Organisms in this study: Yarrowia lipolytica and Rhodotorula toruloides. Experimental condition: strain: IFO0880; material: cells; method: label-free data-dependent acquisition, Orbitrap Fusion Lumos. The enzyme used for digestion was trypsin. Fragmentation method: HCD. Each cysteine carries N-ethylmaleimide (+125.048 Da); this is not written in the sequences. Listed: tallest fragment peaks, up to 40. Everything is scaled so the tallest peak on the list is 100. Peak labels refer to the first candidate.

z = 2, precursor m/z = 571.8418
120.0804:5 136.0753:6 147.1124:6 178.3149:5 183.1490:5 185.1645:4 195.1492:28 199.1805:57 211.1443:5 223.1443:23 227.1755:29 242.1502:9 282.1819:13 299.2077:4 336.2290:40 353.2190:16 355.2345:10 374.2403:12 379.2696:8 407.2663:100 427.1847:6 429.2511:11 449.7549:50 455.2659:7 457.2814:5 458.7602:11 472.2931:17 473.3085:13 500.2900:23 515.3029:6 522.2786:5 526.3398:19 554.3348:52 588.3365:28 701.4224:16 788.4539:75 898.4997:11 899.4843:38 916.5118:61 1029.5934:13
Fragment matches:
- y1 +K, 147.1124
- y3 +NL, 374.2403
- y4 +V, 473.3085
- y5 +D, 588.3365
- y6 +I, 701.4224
- y7 +S, 788.4539
- y8 +Q, 916.5118
- y8^2, 458.7602
- y9 +L, 1029.5934
- y9^2, 515.3029
- b2 +IL, 227.1755
- b3 +Q, 355.2345
- y8-18, 898.4997
- y8-17, 899.4843
- y8-18^2, 449.7549
- a2, 199.1805
- internal LQ, 242.1502
Best match: ILQSIDVNLK
ID confidence: 99%
Modifications: none | Molecular formula: C51H91N13O16 | Precursor error: -1.4 ppm | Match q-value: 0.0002 | Neutral mass: 1141.669 Da | Order not fixed by the main ion series: N8-L9